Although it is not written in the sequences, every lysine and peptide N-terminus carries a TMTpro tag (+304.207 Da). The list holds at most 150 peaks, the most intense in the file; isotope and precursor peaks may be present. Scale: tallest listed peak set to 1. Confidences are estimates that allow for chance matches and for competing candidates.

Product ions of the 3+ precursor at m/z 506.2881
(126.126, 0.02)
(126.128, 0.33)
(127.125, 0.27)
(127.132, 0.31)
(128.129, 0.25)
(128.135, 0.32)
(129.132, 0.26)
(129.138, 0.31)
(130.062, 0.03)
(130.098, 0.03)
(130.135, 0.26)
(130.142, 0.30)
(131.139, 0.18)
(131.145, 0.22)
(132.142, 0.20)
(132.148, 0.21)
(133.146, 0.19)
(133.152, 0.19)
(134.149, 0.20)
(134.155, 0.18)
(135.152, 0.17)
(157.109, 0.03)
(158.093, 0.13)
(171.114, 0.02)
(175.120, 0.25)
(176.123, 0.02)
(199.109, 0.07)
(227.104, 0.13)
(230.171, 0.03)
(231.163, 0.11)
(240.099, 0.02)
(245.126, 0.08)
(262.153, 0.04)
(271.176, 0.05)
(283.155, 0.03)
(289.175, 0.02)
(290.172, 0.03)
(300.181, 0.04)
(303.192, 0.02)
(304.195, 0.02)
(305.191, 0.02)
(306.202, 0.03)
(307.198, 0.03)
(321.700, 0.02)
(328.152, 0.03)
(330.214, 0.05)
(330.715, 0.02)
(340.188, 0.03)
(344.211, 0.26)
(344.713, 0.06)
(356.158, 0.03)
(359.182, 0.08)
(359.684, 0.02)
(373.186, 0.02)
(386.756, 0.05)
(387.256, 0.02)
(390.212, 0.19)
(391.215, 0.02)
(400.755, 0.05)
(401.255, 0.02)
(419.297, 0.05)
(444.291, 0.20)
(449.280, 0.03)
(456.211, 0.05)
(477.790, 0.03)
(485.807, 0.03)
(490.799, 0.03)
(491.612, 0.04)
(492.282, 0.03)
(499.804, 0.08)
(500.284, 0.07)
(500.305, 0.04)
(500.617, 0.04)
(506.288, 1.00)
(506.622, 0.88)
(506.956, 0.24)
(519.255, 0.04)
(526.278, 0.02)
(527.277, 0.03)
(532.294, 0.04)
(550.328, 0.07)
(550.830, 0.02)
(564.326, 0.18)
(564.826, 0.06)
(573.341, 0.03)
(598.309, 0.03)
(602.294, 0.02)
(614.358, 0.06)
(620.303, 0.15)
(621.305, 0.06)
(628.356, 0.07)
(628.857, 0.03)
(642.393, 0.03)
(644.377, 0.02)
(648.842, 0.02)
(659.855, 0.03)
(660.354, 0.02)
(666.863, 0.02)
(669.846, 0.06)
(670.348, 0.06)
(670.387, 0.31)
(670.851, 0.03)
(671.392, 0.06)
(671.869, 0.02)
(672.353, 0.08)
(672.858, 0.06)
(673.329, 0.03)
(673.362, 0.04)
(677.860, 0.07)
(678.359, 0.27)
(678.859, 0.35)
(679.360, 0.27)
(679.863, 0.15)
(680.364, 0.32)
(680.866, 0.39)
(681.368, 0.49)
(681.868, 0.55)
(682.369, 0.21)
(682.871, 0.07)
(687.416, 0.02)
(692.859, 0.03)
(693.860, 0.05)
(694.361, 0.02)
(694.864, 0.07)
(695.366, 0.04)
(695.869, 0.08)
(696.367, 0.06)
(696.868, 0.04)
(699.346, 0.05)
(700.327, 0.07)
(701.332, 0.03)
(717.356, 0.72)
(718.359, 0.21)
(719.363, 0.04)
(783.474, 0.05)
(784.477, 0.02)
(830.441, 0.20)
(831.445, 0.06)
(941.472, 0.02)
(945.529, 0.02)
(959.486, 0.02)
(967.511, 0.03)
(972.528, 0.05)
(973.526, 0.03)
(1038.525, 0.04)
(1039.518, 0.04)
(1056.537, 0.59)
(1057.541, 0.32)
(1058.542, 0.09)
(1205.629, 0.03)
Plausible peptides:
1. RPEIPTEQSR | 0.99
Modified residues: only the fixed ones
Formula: C58[13C]7H110N18[15N]2O21
Calculated monoisotopic mass: 1515.8330 Da
Precursor mass error: +6.2 ppm
Backbone bonds with an ion: 9 of 9
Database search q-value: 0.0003
Source protein: ER membrane protein complex subunit 1 (Emc1, Q8C7X2)
Species: Mus musculus
Matched peaks: 126.126 = tag reporter, 126.128 = tag reporter, 127.125 = tag reporter, 127.132 = tag reporter, 128.129 = tag reporter, 128.135 = tag reporter, 129.132 = tag reporter, 129.138 = tag reporter, 130.135 = tag reporter, 130.142 = tag reporter, 131.139 = tag reporter, 131.145 = tag reporter, 132.142 = tag reporter, 132.148 = tag reporter, 133.146 = tag reporter, 133.152 = tag reporter, 134.149 = tag reporter, 134.155 = tag reporter, 135.152 = tag reporter, 157.109 = y1-H2O, 158.093 = y1-NH3, 171.114 = internal PT-CO, 175.120 = y1, 176.123 = y1 isotope, 199.109 = internal PT, 227.104 = internal PE, 231.163 = b1++, 245.126 = y2-NH3, 262.153 = y2, 271.176 = b2-NH3++, 328.152 = internal PTE, 340.188 = internal PEI, 344.211 = b3++, 344.713 = b3++ isotope, 359.182 = y6++, 359.684 = y6++ isotope, 373.186 = y3-NH3, 390.212 = y3, 391.215 = y3 isotope, 400.755 = b4++, 401.255 = b4++ isotope, 449.280 = b5++, 456.211 = internal PTEQ, 490.799 = b6-H2O++, 499.804 = b6++, 500.284 = parent-H2O+++, 500.305 = b6++ isotope, 500.617 = parent-H2O+++ isotope, 506.288 = parent+++, 506.622 = parent+++ isotope, 506.956 = parent+++ 2nd isotope, 519.255 = y4, 564.326 = b7++, 564.826 = b7++ isotope, 602.294 = y5-H2O, 620.303 = y5, 621.305 = y5 isotope, 628.356 = b8++, 628.857 = b8++ isotope, 670.387 = b3-NH3, 671.392 = b3-NH3 isotope, 671.869 = b9++, 687.416 = b3, 699.346 = y6-H2O, 700.327 = y6-NH3, 701.332 = y6-NH3 isotope, 717.356 = y6, 718.359 = y6 isotope, 719.363 = y6 2nd isotope, 783.474 = b4-NH3, 784.477 = b4-NH3 isotope, 830.441 = y7, 831.445 = y7 isotope, 941.472 = y8-H2O, 959.486 = y8, 1038.525 = y9-H2O, 1056.537 = y9, 1057.541 = y9 isotope, 1058.542 = y9 2nd isotope

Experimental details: Sample organism: Mus musculus. Conditions of this sample: run type: fraction series; material: hippocampus; fraction: 27. Cleaved with trypsin. Peptides were fragmented with HCD and the spectra were recorded on Orbitrap Exploris 480.